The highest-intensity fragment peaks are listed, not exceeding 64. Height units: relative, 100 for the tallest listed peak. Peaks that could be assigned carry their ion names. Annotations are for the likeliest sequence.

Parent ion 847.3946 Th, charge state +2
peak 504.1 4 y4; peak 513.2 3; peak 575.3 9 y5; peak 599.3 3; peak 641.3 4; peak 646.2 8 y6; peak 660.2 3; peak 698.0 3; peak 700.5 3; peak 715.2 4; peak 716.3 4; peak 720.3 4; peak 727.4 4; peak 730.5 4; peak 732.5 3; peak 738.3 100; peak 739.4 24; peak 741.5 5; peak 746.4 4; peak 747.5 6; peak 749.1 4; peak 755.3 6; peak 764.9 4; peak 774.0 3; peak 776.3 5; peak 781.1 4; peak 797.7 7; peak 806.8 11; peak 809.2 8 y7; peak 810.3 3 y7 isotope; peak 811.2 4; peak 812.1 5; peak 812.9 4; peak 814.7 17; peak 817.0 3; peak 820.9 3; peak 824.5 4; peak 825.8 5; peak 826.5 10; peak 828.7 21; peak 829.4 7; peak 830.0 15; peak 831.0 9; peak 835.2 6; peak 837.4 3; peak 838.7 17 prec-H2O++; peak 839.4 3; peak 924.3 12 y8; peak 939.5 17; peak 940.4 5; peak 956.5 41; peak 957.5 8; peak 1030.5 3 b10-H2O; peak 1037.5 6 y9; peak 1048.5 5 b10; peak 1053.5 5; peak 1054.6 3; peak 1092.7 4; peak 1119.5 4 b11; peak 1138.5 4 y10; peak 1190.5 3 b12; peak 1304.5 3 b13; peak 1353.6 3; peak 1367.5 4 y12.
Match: AIAADNTLDYAANFSH, 99%
Modified residues: none; Calculated mass: 1692.7744 Da; Precursor mass error: +0.2 ppm; Residues the ladder does not order: A1-A4, D5-N6, F14-H16

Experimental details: The proteins were cleaved with trypsin. Acquired with CID fragmentation. Fragments were measured at unit resolution, so match them within 0.5 m/z.